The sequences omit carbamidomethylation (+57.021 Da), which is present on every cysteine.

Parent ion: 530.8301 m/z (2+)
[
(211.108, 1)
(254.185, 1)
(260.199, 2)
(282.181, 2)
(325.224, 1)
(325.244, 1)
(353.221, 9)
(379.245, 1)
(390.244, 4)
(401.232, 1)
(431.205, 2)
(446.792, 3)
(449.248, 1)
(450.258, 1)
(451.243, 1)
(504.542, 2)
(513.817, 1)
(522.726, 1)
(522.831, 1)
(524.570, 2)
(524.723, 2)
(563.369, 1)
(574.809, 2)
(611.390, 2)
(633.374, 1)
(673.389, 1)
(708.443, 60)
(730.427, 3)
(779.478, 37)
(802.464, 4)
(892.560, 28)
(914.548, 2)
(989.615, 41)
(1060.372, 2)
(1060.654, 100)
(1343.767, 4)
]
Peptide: APLAPK[hydroxyisobutyryl]HIK (good, 90%)
Modified residues: hydroxyisobutyrylation on K6
Calculated monoisotopic mass: 1059.6441 Da
Precursor mass error: +1.5 ppm
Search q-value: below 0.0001
Protein match: Alpha-aminoadipic semialdehyde synthase, mitochondrial (Aass, Q99K67)
Organism: Mus musculus
Precursor neutral mass: 1059.646 Da
Residues whose order the peaks leave open: K6-H7
Interpreted peaks: 1060.654 -> p, 708.443 -> y5, 989.615 -> y8, 779.478 -> y6, 892.560 -> y7, 353.221 -> b4, 390.244 -> y6++, 730.427 -> internal PLAPK[hydroxyisobutyryl]H, 446.792 -> y7++, 914.548 -> b8, 260.199 -> y2, 282.181 -> b3, 611.390 -> y4, 254.185 -> a3, 325.224 -> a4, 379.245 -> y3-H2O, 401.232 -> b7++

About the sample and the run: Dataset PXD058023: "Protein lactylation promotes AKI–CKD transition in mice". Organism: Mus musculus. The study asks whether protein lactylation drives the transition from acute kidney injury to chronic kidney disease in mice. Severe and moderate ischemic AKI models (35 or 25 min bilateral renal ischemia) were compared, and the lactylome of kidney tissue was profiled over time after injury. Enzyme: trypsin. Mass spectrometer used: timsTOF Pro. Peaks come from MaxQuant's processed lists, in which most multiply charged fragments are given as 1+.